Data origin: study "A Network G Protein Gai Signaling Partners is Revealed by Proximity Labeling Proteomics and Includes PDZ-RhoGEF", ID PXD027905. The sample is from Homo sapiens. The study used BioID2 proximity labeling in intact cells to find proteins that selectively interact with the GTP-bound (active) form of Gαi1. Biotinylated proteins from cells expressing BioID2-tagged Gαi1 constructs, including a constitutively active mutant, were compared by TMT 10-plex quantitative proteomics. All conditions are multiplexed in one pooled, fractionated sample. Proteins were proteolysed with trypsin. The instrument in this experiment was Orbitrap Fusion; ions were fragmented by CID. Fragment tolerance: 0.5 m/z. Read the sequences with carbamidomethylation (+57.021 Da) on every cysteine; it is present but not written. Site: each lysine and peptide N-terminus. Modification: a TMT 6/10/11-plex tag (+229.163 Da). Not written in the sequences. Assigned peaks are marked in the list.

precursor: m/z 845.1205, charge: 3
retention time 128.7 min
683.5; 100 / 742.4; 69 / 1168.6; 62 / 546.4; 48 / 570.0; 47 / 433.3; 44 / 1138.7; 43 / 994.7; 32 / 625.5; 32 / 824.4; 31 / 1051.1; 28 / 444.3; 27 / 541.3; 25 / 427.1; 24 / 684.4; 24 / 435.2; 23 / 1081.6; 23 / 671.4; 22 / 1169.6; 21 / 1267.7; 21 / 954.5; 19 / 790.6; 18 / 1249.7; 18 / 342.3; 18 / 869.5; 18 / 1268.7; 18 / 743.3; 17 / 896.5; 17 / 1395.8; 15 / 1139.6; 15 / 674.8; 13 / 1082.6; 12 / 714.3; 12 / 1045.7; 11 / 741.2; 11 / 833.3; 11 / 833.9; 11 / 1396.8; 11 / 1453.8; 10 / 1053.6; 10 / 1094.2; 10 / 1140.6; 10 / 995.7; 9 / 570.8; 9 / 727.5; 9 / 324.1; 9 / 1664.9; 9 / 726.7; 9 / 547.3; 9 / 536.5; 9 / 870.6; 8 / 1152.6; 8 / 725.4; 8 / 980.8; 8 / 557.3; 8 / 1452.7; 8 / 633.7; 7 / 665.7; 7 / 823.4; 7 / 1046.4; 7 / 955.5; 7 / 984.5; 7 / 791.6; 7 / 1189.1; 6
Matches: no peptide assigned
Neutral mass: 2532.340 Da